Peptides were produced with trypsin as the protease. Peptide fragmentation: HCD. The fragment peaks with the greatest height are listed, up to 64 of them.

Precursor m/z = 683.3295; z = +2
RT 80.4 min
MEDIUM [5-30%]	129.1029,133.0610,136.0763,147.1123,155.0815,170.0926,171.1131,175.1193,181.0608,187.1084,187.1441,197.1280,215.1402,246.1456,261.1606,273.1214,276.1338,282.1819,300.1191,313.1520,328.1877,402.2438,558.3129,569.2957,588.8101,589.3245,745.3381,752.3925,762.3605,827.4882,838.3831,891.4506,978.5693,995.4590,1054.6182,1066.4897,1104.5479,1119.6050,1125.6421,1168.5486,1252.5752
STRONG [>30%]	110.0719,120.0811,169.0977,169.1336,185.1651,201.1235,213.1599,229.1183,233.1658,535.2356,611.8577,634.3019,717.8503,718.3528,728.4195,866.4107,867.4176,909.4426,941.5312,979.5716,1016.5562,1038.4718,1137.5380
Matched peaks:
147.1123,y1
535.2356,y5
634.3019,y6
762.3605,y7
909.4426,y8
1038.4718,y9
1137.5380,y10
1252.5752,y11
229.1183,b2
328.1877,b3
129.1029,y1-18
745.3381,y7-17
201.1235,a2
120.0811,Imm-F
Putative peptide: IDVEFQVGSDEK
Chance of being right: 99%
Mods: none
Monoisotopic mass: 1364.6460 Da
Explained intensity: 28%
Bonds covered: 8 of 11
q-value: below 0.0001
Precursor neutral mass: 1364.644 Da
Likely interfering peptide: GSPAINVAVHVFR/2 at m/z 683.88, with y1 175.1193, b4 313.1520, y4 558.3129, y6 728.4195, y7 827.4882, y8 941.5312, y9 1054.6182